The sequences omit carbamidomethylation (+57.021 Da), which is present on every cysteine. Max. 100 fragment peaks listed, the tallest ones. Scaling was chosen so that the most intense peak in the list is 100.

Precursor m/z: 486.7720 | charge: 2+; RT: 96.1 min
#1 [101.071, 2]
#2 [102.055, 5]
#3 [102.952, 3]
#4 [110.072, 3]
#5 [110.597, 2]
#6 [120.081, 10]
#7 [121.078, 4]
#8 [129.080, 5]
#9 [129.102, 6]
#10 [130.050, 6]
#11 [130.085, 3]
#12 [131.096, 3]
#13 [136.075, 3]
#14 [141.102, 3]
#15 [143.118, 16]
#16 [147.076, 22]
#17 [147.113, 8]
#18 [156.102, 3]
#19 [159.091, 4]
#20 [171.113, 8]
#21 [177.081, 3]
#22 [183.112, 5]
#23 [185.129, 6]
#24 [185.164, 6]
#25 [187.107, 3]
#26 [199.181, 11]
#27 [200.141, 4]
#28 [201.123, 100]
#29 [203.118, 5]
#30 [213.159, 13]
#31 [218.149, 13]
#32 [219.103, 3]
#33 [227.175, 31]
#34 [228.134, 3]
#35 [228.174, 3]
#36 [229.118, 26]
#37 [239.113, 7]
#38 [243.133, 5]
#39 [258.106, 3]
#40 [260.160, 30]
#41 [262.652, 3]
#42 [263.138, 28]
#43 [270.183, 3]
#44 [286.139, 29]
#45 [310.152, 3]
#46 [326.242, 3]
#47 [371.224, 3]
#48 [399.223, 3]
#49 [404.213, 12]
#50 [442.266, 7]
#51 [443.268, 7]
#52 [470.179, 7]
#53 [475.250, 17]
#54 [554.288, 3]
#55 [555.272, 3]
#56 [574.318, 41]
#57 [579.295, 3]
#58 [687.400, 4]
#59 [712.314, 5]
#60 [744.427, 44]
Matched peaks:
147.113,y1+ +K
218.149,y2+ +A
404.213,y4+ +GE
475.250,y5+ +A
574.318,y6+ +V
687.400,y7+ +I
744.427,y8+ +G
229.118,b2+ +DL
286.139,b3+ +G
399.223,b4+ +I
129.102,y1-H2O+
130.085,y1-NH3+
201.123,a2+
143.118,int(LG-CO)
171.113,int(LG)
185.164,int(IV-CO)
213.159,int(IV)
228.134,int(VAG)
258.106,int(AGE)
270.183,int(GIV)
102.055,imm E
Possible sequences:
* DLGIVAGEAK	99%
Modified residues: none
Formula: C42H73N11O15
Mass error: +0.7 ppm
Intensity explained: 58%
Bonds covered: 7 of 9
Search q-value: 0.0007
From protein: L-threonate dehydrogenase (LOC112275917, A0A2K1IJ05)
Protein positions: 566-575
Species: Physcomitrium patens
Precursor neutral mass: 971.529 Da

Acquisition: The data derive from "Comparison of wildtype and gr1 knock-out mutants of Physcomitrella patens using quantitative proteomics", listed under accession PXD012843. The material is from Physcomitrium patens. Conditions of this sample: material: protonema; treatment: high light; time: 1 h; mixed genotypes: wild type background (plastid roGFP2 sensor line) and gr1 knockout. Digestion protease: trypsin. The measurements used Q Exactive as the mass spectrometer and HCD for fragmentation.